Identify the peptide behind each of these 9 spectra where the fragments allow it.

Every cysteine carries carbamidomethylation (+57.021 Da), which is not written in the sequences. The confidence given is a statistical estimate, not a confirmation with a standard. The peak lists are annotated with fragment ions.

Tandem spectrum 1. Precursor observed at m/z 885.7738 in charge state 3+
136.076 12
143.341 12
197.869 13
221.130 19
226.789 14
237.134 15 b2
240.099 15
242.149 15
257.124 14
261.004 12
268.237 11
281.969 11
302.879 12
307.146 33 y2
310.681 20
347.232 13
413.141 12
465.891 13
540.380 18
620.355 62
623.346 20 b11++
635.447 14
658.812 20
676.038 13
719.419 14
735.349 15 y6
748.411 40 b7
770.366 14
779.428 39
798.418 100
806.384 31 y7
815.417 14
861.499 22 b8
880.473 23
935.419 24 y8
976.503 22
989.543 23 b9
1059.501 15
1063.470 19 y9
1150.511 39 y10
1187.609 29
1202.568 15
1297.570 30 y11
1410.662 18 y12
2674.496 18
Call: VHALNNVLQQQLFSQEAADEICK
Assignment confidence: confident
Alternative assignments: none
Elemental formula: C114H183N33O38S | Matched intensity: 34% | Protein match: Josephin-2 (JOSD2, Q8TAC2) | Neutral mass: 2654.300 Da

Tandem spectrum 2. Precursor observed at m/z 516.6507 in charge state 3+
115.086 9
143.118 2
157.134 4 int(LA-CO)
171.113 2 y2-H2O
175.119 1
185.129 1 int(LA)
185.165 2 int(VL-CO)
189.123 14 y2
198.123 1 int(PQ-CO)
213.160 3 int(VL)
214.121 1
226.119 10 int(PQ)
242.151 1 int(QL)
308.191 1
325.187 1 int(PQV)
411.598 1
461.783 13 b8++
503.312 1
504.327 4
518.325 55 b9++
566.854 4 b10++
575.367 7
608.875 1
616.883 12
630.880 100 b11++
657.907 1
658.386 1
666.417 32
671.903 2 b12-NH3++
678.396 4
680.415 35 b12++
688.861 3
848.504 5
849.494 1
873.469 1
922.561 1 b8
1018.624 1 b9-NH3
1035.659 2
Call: RRPLSQLALPQVLG
Assignment confidence: probable
Alternative assignments: none
Elemental formula: C69H122N22O18 | Matched intensity: 73% | Protein match: Josephin-2 (JOSD2, Q8TAC2) | Neutral mass: 1546.930 Da

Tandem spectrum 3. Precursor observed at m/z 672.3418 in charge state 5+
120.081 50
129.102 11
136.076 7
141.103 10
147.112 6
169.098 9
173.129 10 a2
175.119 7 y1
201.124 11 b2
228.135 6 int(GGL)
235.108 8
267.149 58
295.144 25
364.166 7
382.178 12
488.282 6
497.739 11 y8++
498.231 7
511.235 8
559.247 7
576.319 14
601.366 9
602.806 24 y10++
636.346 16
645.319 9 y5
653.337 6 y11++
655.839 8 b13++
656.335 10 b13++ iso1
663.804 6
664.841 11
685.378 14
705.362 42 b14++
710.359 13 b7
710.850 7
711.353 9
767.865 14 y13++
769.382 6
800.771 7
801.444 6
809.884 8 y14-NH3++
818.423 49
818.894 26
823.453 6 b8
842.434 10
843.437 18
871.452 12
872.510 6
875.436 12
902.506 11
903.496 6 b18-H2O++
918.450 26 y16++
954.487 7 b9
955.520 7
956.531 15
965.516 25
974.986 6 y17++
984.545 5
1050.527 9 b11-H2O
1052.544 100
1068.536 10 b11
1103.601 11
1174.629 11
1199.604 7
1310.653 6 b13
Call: LSAMHGLIMGGLEVISITDNTPIPHN[+0.9840]GCRPR
Assignment confidence: possible
Alternative assignments: none
Neutral mass: 3356.673 Da

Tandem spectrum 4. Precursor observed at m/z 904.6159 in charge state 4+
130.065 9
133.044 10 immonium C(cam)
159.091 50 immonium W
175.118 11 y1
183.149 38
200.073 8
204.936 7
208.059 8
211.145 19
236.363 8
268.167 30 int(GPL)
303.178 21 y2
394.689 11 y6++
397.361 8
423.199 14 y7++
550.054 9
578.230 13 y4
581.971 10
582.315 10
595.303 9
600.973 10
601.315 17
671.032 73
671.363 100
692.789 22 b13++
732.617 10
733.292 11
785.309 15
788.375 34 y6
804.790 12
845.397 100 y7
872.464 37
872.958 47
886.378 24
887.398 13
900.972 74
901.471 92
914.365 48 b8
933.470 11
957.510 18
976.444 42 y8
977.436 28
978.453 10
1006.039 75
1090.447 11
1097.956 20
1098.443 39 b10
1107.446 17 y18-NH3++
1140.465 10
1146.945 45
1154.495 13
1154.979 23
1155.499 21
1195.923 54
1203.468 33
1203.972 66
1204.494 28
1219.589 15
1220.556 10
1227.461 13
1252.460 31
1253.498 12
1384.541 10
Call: VCAHGTCQPSSQAGFTCECQEGWMGPLCDQR picked at isotope +1
Assignment confidence: likely
Alternative assignments: VCAHGTCQPSSQAGFTCECQ[+0.9840]EGWMGPLCDQR (unlikely)
Either deamidation, or the instrument picked a heavier isotope.
Protein match: Slit homolog 2 protein (SLIT2, O94813) | Neutral mass: 3614.434 Da (M+1 peak)

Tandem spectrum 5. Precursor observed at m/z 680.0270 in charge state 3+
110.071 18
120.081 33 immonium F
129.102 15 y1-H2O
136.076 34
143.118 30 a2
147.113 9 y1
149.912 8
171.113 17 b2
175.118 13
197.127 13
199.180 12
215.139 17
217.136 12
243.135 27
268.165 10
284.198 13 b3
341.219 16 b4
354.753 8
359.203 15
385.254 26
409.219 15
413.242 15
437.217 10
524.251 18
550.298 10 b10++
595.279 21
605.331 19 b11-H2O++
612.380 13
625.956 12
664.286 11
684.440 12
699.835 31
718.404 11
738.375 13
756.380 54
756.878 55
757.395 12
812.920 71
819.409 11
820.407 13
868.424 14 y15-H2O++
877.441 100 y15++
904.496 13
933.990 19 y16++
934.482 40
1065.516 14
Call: AVLGEVKLCEKMAQFDAK picked at isotope +1
Assignment confidence: possible
Alternative assignments: none
Neutral mass: 2037.059 Da (M+1 peak)

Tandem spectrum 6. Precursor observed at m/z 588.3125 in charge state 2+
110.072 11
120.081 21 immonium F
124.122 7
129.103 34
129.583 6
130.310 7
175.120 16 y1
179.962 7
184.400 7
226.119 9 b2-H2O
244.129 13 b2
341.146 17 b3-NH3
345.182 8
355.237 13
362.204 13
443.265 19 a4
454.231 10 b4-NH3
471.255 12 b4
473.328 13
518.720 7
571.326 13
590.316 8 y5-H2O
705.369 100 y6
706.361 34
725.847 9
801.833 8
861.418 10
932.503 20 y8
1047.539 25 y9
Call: KN[+0.9840]NIPANFTR
Assignment confidence: probable
Alternative assignments: none
Elemental formula: C51H82N16O16 | Matched intensity: 57% | Protein match: UAP56-interacting factor (FYTTD1, Q96QD9) | Neutral mass: 1174.610 Da

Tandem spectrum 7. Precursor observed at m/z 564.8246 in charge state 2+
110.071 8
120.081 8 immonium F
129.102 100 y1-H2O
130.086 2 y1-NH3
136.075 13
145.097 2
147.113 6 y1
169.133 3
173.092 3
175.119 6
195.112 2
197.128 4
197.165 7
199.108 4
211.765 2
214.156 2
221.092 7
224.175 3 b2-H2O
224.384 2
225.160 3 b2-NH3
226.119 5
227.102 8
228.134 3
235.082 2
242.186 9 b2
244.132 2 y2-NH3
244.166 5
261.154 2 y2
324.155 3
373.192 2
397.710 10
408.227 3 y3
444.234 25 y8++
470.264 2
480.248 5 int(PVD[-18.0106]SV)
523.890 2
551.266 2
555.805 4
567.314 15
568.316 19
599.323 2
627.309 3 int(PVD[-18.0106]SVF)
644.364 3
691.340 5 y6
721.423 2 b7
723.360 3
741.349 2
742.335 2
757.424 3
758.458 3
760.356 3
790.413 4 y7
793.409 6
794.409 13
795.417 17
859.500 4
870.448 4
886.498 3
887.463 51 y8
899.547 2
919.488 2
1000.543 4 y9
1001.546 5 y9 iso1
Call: KLPVD[-18.0106]SVFNK
Assignment confidence: possible
Alternative assignments: KLPVDS[-18.0106]VFNK (possible)
The doubt is over which residue is modified.
Protein match: RNA-binding protein 25 (RBM25, P49756) | Neutral mass: 1127.635 Da

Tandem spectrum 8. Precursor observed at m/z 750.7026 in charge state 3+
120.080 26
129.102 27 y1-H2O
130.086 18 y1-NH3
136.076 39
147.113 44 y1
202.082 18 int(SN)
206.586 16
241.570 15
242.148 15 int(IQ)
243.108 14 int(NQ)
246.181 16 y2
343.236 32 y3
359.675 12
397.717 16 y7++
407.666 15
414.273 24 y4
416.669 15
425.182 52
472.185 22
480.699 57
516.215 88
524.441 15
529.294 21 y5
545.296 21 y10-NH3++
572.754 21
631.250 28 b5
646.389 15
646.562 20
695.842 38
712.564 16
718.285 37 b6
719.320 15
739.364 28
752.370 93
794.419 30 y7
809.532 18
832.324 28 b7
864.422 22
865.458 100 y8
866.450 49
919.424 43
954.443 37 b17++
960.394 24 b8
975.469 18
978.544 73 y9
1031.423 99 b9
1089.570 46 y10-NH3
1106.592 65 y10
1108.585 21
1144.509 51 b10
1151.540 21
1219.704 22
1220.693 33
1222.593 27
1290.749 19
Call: M[+15.9949]WDLS[-18.0106]SNQAIQIAQHDAPVK
Assignment confidence: unlikely
Alternative assignments: M[+15.9949]WD[-18.0106]LSSNQAIQIAQHDAPVK (unlikely); M[+15.9949]WDLSS[-18.0106]NQAIQIAQHDAPVK (unlikely)
The doubt is over which residue is modified.
Protein match: mRNA export factor RAE1 (RAE1, P78406) | Neutral mass: 2249.086 Da

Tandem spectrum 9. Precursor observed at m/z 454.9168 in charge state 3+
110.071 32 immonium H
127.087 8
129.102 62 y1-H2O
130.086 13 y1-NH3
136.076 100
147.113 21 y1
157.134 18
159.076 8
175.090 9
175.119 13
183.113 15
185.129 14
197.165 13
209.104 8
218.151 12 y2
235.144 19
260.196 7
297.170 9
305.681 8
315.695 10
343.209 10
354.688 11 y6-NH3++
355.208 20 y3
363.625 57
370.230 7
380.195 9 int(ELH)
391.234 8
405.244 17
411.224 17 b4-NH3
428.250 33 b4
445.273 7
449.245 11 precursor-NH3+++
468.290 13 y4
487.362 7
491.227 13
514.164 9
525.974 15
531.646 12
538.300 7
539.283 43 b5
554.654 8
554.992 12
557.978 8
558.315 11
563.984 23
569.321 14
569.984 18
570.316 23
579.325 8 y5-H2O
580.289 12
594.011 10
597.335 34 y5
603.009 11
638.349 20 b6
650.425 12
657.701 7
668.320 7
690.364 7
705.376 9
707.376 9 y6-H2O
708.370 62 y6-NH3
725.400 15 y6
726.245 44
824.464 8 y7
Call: KLDAQ[-17.0265]VQELHAK
Assignment confidence: likely
Alternative assignments: none
Neutral mass: 1361.729 Da

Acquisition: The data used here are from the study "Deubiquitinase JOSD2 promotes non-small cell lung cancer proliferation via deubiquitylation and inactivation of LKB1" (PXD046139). Sampled organism(s): Homo sapiens. The study asks how the deubiquitinase JOSD2 promotes non-small cell lung cancer growth, and it identifies LKB1 as a substrate whose kinase activity JOSD2 suppresses. Conditions of this sample: material: cell lysate affinity pull-down. Protein digestion was performed with trypsin. Fragmentation by HCD; spectra measured on Q Exactive Plus.